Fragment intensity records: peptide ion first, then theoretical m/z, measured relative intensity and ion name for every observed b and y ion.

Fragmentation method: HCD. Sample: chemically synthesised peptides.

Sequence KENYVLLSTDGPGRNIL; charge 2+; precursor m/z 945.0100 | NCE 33
258.145 80 b2
372.188 80 b3
515.330 10 y4
535.251 100 b4
634.320 170 b5
669.404 70 y6
726.426 999 y7
747.404 140 b6
765.899 10 b14²⁺
822.921 30 b15²⁺
841.453 60 y8
860.488 80 b7
879.463 30 b16²⁺
942.500 110 y9
947.520 20 b8
1029.532 370 y10
1142.616 280 y11
1163.594 40 b10
1255.700 290 y12
1354.769 100 y13
1517.832 10 y14

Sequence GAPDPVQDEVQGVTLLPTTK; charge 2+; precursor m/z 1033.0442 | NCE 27
147.113 10 y1
226.119 10 b3
248.160 41 y2
341.146 31 b4
349.208 20 y3
438.198 20 b5
446.261 999 y4
537.267 163 b6
559.345 204 y5
665.325 71 b7
672.429 61 y6
764.914 20 y14²⁺
773.477 184 y7
780.352 31 b8
862.975 449 y16²⁺
872.545 31 y8
909.395 31 b9
920.489 10 y17²⁺
929.567 184 y9
969.015 785 y18²⁺
1004.534 41 y19²⁺
1008.463 92 b10
1057.625 153 y10
1136.522 41 b11
1156.694 92 y11
1193.543 10 b12
1285.736 71 y12
1292.612 41 b13
1393.659 10 b14
1400.763 133 y13
1506.743 41 b15
1528.822 133 y14
1619.828 92 b16
1627.890 20 y15
1724.943 71 y16

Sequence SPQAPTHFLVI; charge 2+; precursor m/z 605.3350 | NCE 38
132.102 230 y1
185.092 500 b2
231.170 290 y2
313.151 360 b3
360.177 999 b7²⁺
384.188 330 b4
433.711 390 b8²⁺
481.241 50 b5
490.253 190 b9²⁺
582.288 220 b6
628.382 70 y5
719.347 529 b7
826.482 80 y7
866.416 250 b8
897.519 60 y8
979.500 170 b9
1025.578 10 y9
1078.568 30 b10

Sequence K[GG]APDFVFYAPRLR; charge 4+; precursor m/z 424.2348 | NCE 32
175.119 110 y1
271.182 50 y4²⁺
306.701 100 y5²⁺
314.182 150 b2
388.232 290 y6²⁺
460.919 20 y11³⁺
461.767 999 y7²⁺
511.301 310 y8²⁺
526.262 110 b4
541.357 90 y4
584.835 170 y9²⁺
612.394 70 y5
642.348 170 y10²⁺
673.330 200 b5
690.875 40 y11²⁺
775.457 60 y6
922.526 30 y7

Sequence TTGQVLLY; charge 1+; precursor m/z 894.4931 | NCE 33
182.081 110 y1
203.103 470 b2
260.124 30 b3
295.165 190 y2
388.183 999 b4
487.251 729 b5
600.335 470 b6
713.419 110 b7

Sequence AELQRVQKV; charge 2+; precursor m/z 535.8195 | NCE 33
118.086 40 y1
201.087 869 b2
246.181 460 y2
314.171 90 b3
374.240 60 y3
379.238 30 y6²⁺
413.233 20 b7²⁺
435.780 460 y7²⁺
473.308 30 y4
477.280 70 b8²⁺
500.301 170 y8²⁺
598.331 260 b5
629.409 220 y5
697.399 350 b6
757.468 539 y6
825.458 999 b7
870.552 719 y7
953.553 120 b8
999.595 60 y8

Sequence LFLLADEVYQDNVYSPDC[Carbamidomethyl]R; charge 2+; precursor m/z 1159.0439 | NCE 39
175.119 130 y1
261.160 799 b2
335.150 999 y2
374.244 260 b3
450.177 20 y3
487.328 20 b4
547.229 240 y4
634.261 200 y5
797.325 160 y6
896.393 40 y7
1010.436 220 y8
1125.463 80 y9
1253.521 60 y10
1416.585 120 y11
1515.653 20 y12
1759.723 10 y14

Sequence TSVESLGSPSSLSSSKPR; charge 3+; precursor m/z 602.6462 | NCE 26
189.087 140 b2
272.172 30 y2
288.155 60 b3
331.185 10 y6²⁺
417.198 80 b4
487.299 10 y4
504.230 30 b5
523.285 320 y10²⁺
566.801 170 y11²⁺
574.331 30 y5
595.312 999 y12²⁺
617.314 30 b6
651.854 350 y13²⁺
661.363 70 y6
695.370 989 y14²⁺
759.892 949 y15²⁺
774.447 20 y7
809.426 400 y16²⁺
852.942 70 y17²⁺
861.479 20 y8
948.511 20 y9
1045.564 110 y10
1189.617 30 y12

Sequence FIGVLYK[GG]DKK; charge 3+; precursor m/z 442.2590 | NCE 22
147.113 20 y1
261.160 100 b2
275.208 40 y2
398.222 20 y5²⁺
454.764 70 y6²⁺
504.298 30 y7²⁺
532.809 999 y8²⁺
589.351 150 y9²⁺
632.373 20 y4
795.436 30 y5
908.520 30 y6